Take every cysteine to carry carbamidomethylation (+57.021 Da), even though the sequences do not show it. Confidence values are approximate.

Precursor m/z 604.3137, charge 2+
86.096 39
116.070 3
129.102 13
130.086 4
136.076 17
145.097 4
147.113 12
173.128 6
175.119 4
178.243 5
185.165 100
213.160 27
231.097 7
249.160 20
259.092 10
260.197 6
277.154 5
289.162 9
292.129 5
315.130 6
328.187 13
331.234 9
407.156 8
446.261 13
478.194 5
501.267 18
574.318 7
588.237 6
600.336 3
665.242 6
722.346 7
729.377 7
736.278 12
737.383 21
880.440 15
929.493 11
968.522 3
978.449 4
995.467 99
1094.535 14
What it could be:
1. LVDE[Methyl]YQDAIK (confidence 90%)
Modified residues: methylation on E4 | Elemental formula: C54H86N12O19 | Calculated mass: 1206.6132 Da | Precursor error: -0.3 ppm | Bond coverage: 9 of 9
Identified fragments:
- immonium L/I, 86.096
- y1-H2O, 129.102
- y1-NH3, 130.086
- immonium Y, 136.076
- y1, 147.113
- a2, 185.165
- b2, 213.160
- int(DE[Methyl]-CO), 231.097
- int(DE[Methyl]), 259.092
- y2, 260.197
- int(YQ), 292.129
- int(QDA), 315.130
- b3, 328.187
- y3, 331.234
- int(YQD), 407.156
- y4, 446.261
- int(YQDA), 478.194
- y5, 574.318
- y6, 737.383
- y7, 880.440
- y8-NH3, 978.449
- y8, 995.467
- y9, 1094.535

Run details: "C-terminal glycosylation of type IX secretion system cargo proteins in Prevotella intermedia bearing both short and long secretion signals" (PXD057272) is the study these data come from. The sample analysed here came from Prevotella intermedia ATCC 25611 = DSM 20706. The sample: strain: ATCC 25611; medium: brain-heart infusion and tryptic soy broth with hemin, vitamin K and cysteine; time: 24 h growth. Proteins were proteolysed with trypsin. The mass spectrometer used for acquisition was Orbitrap Fusion Lumos.